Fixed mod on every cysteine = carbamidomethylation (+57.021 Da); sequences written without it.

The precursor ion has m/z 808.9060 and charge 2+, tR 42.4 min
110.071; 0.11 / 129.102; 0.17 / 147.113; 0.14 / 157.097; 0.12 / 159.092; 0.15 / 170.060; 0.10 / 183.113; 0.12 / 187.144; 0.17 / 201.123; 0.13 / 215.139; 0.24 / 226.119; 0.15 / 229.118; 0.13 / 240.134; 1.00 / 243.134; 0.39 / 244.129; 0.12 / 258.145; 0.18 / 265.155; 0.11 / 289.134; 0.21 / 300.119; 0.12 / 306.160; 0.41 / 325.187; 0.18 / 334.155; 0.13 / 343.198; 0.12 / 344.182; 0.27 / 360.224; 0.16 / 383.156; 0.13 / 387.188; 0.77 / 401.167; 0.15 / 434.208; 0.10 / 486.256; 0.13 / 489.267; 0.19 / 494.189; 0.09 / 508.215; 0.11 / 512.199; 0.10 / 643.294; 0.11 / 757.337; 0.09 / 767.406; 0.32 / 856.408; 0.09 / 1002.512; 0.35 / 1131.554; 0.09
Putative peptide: [Carbamyl]-TLEVEPSDTIENVK, confident
Modified residues: carbamylation on the N-terminus
Chemical formula: C68H113N17O28
Mass error: +2.1 ppm
Share of listed intensity explained: 50%
Bonds covered: 7 of 13
Observed mass: 1615.797 Da
Interpreted peaks: b2-18 at 240.134, b3 at 387.188, y9 at 1002.512, internal-TIE at 344.182, y4 at 489.267, b2 at 258.145, y1-18 at 129.102, y3 at 360.224, internal-PSDT at 401.167, y1 at 147.113, b4 at 486.256, internal-PSD at 300.119, y3-17 at 343.198, internal-PSDTIE at 643.294, y10 at 1131.554

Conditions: The material is from Homo sapiens. The method of fragmentation was HCD.